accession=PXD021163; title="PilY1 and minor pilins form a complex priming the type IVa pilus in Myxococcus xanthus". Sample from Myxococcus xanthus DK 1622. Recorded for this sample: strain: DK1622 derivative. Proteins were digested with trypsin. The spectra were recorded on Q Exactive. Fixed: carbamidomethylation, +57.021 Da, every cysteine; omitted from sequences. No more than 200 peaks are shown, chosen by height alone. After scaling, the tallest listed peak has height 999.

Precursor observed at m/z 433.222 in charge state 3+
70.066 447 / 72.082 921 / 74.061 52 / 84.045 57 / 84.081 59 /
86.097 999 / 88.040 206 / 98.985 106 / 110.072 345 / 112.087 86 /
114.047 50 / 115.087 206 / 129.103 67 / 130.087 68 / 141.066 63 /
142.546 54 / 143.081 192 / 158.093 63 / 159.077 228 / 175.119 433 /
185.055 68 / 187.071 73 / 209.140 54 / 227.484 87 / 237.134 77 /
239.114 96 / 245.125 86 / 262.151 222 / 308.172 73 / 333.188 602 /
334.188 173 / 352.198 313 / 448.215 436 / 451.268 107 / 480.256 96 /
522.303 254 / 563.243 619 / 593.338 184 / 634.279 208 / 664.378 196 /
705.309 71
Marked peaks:
m/z 175.119: y1
m/z 262.151: y2
m/z 333.188: y3
m/z 448.215: y4
m/z 563.243: y5
m/z 634.279: y6
m/z 705.309: y7
m/z 352.198: b3
m/z 451.268: b4
m/z 522.303: b5
m/z 593.338: b6
m/z 664.378: b7
m/z 158.093: y1-NH3
m/z 245.125: y2-NH3
m/z 115.087: AA-CO internal
m/z 141.066: AS-H2O internal
m/z 143.081: AA internal
m/z 159.077: AS internal
m/z 187.071: AD internal
m/z 209.140: HV-CO internal
m/z 237.134: HV internal
m/z 239.114: TH internal
m/z 308.172: HVA internal
m/z 72.082: V immonium
m/z 74.061: T immonium
m/z 86.097: L/I immonium
m/z 88.040: D immonium
m/z 110.072: H immonium
m/z 112.087: R-NH3 immonium
m/z 334.188: y3 13C
Peptide call: ITHVAAAADDASR (prob. 99%)
Molecular formula: C53H88N18O20
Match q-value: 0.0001
Protein: Efflux transporter, RND family, MFP subunit (MXAN_3904, Q1D5I9)
Location: 253-265
Measured neutral mass: 1296.644 Da
Order not fixed by the main ion series: I1-H3